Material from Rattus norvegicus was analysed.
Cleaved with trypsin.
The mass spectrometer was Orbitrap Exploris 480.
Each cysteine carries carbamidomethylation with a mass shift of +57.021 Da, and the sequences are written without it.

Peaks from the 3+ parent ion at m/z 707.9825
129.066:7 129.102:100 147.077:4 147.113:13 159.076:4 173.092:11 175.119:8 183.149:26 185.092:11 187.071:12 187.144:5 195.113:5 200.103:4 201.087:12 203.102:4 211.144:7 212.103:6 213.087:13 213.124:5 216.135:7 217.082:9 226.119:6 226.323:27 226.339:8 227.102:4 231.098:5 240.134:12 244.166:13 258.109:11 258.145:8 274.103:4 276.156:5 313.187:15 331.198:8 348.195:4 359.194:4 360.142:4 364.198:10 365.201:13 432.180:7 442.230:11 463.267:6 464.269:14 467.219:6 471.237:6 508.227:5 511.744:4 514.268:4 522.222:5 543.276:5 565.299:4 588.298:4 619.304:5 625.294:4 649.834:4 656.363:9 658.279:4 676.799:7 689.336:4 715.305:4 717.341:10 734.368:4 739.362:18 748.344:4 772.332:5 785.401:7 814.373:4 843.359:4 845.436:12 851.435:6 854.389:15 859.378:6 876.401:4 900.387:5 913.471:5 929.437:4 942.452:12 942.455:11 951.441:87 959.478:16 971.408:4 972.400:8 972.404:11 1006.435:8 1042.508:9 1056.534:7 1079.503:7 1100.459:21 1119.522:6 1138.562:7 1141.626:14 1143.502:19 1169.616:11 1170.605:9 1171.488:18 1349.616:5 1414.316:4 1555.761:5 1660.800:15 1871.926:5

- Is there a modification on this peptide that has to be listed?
  None to report.

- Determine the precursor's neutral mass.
  Neutral mass: 2120.926 Da; formula: (m/z − 1.00728) × 3.

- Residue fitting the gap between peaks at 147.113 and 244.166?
  It works out to 97.053, which fits proline (P) (residue mass 97.053).

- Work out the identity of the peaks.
  y1 +K (147.113), y2 +P (244.166), y3 +S (331.198), y5 +SF (565.299), y7 +SS (739.362), y8 +D (854.389), y9 +P (951.441), y10²⁺ +A (511.744), y11 +G (1079.503), b2 +AE (201.087), b3 +G (258.109), b10 (972.400), b11²⁺ +A (522.222), b12 +G (1100.459), b13 +A (1171.488), y1-H2O (129.102), y3-H2O (313.187), y9-H2O²⁺ (467.219), a2 (173.092), a13 (1143.502), internal AGA (200.103), internal GAP (226.119)

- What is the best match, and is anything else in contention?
  AEGEREGEGGAGAPDSSSFSPK 0.99

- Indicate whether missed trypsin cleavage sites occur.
  The sequence shows 1: after R5.

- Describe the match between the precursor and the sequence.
  The calculated m/z comes out at 707.9822, for an error of +0.5 ppm.

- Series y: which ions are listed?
  y1, y2, y3, y5, y7, y8, y9, y10 and y11.